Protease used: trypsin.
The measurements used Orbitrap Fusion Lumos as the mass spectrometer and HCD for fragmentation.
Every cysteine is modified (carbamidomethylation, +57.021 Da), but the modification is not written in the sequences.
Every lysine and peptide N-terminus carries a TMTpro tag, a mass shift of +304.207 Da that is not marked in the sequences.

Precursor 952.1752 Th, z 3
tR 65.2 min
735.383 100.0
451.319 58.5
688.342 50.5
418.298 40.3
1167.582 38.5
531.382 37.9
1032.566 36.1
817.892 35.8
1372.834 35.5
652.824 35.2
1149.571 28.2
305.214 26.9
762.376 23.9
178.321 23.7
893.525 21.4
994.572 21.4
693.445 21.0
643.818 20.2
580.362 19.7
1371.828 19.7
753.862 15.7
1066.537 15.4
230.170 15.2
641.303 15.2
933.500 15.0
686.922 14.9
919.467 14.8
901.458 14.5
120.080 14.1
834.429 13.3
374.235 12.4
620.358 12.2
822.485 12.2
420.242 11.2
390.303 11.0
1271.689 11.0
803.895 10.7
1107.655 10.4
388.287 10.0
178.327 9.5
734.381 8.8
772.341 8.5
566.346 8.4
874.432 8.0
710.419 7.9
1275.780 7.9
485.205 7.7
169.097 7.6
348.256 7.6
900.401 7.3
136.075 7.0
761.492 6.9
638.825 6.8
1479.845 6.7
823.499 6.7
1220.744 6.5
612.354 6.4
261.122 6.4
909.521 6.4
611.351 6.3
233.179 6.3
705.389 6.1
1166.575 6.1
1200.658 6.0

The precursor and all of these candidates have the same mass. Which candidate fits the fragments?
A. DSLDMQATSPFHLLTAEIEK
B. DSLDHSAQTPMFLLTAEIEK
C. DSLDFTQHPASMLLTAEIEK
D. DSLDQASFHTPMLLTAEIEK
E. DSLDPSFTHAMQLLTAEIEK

Option E, DSLDPSFTHAMQLLTAEIEK. Ion matches (b and y): 14 for A, 13 for B, 13 for C, 13 for D and 20 for E.

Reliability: 0.99
What each peak is: {"y1": 451.319, "y2": 580.362, "y3": 693.445, "y4": 822.485, "y5": 893.525, "y6": 994.572, "y7": 1107.655, "y8": 1220.744, "y10": 1479.845, "b1": 420.242, "b3": 620.358, "b4": 735.383, "b6": 919.467, "b7": 1066.537, "b8": 1167.582, "b9²⁺": 652.824, "b10²⁺": 688.342, "b11²⁺": 753.862, "b12²⁺": 817.892, "b13²⁺": 874.432, "b6-H2O": 901.458, "b8-H2O": 1149.571, "b9-H2O²⁺": 643.818, "int. PSFTHA": 641.303, "immonium F": 120.080, "whole tag": 305.214}